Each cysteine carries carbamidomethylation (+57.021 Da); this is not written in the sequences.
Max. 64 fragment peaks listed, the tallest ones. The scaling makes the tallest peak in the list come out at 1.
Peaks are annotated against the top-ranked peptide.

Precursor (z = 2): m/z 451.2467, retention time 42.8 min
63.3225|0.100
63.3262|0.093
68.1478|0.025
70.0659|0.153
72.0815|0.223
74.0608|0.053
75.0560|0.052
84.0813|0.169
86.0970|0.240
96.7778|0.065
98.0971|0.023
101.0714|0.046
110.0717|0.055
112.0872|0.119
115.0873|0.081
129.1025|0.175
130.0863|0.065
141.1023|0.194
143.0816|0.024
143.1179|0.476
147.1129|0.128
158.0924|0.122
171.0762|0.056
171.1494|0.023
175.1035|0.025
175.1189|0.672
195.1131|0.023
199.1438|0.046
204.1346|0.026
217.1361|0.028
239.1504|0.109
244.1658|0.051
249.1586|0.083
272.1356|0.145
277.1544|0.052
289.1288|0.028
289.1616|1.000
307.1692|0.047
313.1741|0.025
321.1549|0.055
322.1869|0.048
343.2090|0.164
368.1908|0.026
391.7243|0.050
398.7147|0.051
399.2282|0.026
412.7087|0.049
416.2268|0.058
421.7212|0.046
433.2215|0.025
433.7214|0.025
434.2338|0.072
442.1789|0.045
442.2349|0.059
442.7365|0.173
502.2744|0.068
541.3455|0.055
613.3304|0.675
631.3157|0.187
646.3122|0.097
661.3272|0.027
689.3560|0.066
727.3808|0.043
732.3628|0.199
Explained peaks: 175.12 y1 | 289.16 y2 | 646.31 y5 | 613.33 b5 | 307.17 b5^2 | 158.09 y1-17 | 272.14 y2-17 | 239.15 b2-17 | 368.19 b3-17 | 442.74 precursor-17^2 | 72.08 V immonium | 86.10 L/I immonium | 112.09 R-17 immonium
Top hit: VREIDNR (likely)

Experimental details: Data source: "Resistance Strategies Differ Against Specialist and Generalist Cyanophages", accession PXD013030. Recorded for this sample: organism: Synechococcus; treatment: cyanophage infection. The proteins underwent trypsin digestion. Acquisition: HCD on Q Exactive.